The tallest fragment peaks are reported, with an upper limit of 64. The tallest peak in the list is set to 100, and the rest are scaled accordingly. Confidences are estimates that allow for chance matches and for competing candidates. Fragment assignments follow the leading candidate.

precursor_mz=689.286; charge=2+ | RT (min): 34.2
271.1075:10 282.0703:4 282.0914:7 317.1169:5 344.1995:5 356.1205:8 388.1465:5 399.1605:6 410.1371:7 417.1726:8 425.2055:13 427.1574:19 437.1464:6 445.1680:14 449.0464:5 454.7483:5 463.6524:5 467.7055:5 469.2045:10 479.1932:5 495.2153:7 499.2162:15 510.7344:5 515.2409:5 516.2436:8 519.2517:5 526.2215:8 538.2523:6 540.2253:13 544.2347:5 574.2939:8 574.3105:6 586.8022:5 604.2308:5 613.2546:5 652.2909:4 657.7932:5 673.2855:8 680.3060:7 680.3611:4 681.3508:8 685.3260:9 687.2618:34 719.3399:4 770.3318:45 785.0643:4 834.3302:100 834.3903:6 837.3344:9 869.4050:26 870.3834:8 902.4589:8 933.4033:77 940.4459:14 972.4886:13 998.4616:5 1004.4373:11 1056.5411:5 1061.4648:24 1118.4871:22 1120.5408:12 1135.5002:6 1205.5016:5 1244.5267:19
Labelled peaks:
y(3) 425.2055
y(4) 540.2253
y(5) 687.2618
y(6) 834.3302
y(7) 933.4033
y(8) 1004.4373
y(9) 1061.4648
y(10) 1118.4871
y(11) 1205.5016
b(6) 445.1680
b(7) 544.2347
y(6)-CH4SO 770.3318
y(7)-CH4SO 869.4050
b(5)-H2O 356.1205
b(6)-H2O 427.1574
b(7)-H2O 526.2215
b(8)-H2O 673.2855
a(6) 417.1726
a(7) 516.2436
int. FM(+15.99)D 410.1371
Best match: GDSGGAVFM(+15.99)DYDK
Posterior probability: 99%
Monoisotopic mass: 1376.5554 Da | Matched intensity: 60%

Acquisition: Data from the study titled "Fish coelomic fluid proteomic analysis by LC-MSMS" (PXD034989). Protease: trypsin. Mass spectrometer used: timsTOF Pro.